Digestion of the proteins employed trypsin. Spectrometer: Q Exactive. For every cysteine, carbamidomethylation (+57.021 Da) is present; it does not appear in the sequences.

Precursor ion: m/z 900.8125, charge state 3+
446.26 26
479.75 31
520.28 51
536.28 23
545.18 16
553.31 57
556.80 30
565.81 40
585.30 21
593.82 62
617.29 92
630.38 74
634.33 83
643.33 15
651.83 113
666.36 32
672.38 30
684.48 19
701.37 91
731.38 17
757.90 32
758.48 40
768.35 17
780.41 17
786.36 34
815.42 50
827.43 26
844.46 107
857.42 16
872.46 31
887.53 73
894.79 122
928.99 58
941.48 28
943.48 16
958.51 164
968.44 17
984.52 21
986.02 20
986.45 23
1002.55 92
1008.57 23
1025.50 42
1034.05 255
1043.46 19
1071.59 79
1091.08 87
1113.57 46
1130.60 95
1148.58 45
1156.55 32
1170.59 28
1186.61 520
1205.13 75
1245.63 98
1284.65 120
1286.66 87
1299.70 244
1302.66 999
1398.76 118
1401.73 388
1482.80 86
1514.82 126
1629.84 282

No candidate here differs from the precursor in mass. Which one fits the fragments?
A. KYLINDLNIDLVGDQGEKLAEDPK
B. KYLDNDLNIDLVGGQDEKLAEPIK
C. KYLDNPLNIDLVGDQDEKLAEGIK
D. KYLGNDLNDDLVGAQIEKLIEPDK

Best fit: C

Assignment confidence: 99%
Assigned peaks:
446.26 → y4
479.75 → b8^2
520.28 → b4
556.80 → y10-18^2
565.81 → y10^2
585.30 → b10-17^2
593.82 → b10^2
617.29 → b5-17
630.38 → y6
634.33 → b5
643.33 → y12-17^2
651.83 → y12^2
701.37 → y13^2
731.38 → b6
757.90 → y14^2
758.48 → y7
815.42 → y15^2
827.43 → b7-17
844.46 → b7
887.53 → y8
894.79 → parent-18^3
928.99 → y17^2
941.48 → b8-17
958.51 → b8
1002.55 → y9
1034.05 → y19^2
1071.59 → b9
1091.08 → y20^2
1113.57 → y10-17
1130.60 → y10
1148.58 → y21^2
1186.61 → b10
1205.13 → y22^2
1245.63 → y11
1284.65 → y12-18
1286.66 → y23^2
1299.70 → b11
1302.66 → y12
1398.76 → b12
1401.73 → y13
1514.82 → y14
1629.84 → y15